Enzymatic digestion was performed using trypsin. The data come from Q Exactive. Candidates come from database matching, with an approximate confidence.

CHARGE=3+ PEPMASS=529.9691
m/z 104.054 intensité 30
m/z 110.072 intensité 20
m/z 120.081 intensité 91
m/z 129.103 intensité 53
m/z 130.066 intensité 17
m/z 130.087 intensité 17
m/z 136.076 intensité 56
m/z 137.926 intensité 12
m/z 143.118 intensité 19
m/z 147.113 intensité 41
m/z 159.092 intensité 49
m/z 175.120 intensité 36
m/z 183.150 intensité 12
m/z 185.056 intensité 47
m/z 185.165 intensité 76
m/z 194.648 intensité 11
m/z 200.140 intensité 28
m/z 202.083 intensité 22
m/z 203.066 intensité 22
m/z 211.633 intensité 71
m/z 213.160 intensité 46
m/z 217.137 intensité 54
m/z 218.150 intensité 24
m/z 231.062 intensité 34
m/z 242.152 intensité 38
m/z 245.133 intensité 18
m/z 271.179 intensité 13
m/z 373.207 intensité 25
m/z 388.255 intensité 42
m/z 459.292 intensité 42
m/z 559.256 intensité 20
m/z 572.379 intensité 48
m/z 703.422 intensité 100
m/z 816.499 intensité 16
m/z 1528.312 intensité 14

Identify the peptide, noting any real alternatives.
VLTSWNALMIAGLAK
Assignment confidence: almost certain

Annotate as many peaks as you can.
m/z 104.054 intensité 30 imm(M)
m/z 110.072 intensité 20 n/a
m/z 120.081 intensité 91 n/a
m/z 129.103 intensité 53 y1-H2O
m/z 130.066 intensité 17 n/a
m/z 130.087 intensité 17 y1-NH3
m/z 136.076 intensité 56 n/a
m/z 137.926 intensité 12 n/a
m/z 143.118 intensité 19 n/a
m/z 147.113 intensité 41 y1
m/z 159.092 intensité 49 imm(W)
m/z 175.120 intensité 36 n/a
m/z 183.150 intensité 12 n/a
m/z 185.056 intensité 47 n/a
m/z 185.165 intensité 76 a2
m/z 194.648 intensité 11 n/a
m/z 200.140 intensité 28 y2-H2O
m/z 202.083 intensité 22 n/a
m/z 203.066 intensité 22 n/a
m/z 211.633 intensité 71 n/a
m/z 213.160 intensité 46 b2
m/z 217.137 intensité 54 internal LM-CO
m/z 218.150 intensité 24 y2
m/z 231.062 intensité 34 n/a
m/z 242.152 intensité 38 internal IAG
m/z 245.133 intensité 18 internal LM
m/z 271.179 intensité 13 n/a
m/z 373.207 intensité 25 n/a
m/z 388.255 intensité 42 y4
m/z 459.292 intensité 42 y5
m/z 559.256 intensité 20 n/a
m/z 572.379 intensité 48 y6
m/z 703.422 intensité 100 y7
m/z 816.499 intensité 16 y8
m/z 1528.312 intensité 14 n/a

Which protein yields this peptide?
Uncharacterized protein YyaL (yyaL, P37512), residues 417 to 431.

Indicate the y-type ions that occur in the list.
y1, y2, y4, y5, y6, y7 and y8.